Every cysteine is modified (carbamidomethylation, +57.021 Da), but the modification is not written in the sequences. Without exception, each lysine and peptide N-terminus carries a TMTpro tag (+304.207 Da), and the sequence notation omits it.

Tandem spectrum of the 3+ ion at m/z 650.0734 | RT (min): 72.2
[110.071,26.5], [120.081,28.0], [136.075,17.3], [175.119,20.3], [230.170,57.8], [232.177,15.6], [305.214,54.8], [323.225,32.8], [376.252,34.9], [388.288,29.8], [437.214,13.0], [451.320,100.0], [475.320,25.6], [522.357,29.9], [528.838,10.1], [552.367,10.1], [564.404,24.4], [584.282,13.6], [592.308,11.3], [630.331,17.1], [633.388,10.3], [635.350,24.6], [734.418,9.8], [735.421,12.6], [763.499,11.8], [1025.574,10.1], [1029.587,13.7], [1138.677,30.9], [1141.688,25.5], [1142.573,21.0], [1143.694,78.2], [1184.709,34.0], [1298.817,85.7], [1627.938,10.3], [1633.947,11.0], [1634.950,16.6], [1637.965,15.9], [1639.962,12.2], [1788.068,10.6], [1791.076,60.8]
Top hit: KAFTELQAK
Match confidence: 98%
Close rivals: none found
Mods: only the fixed ones
Molecular formula: C71[13C]21H153N15[15N]6O23
Matched intensity: 23%
Backbone bonds with an ion: 4 of 8
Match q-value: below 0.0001
Source protein: Prefoldin subunit 1 (Pfdn1, Q9CWM4)
Observed mass: 1947.198 Da
Residues whose order the peaks leave open: K1-T4, L6-Q7
Fragment annotation: 120.081 imm. F; 305.214 cleaved tag; 451.320 y1; 522.357 y2; 528.838 b4 2+; 633.388 y3-NH3; 763.499 y4

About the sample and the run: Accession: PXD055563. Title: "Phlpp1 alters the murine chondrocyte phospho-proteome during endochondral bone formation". Sample from Mus musculus. Experimental condition: material: chondrocytes; extract: total protein (unenriched); fraction: 06. Proteolysis: trypsin. The instrument used was Orbitrap Fusion Lumos.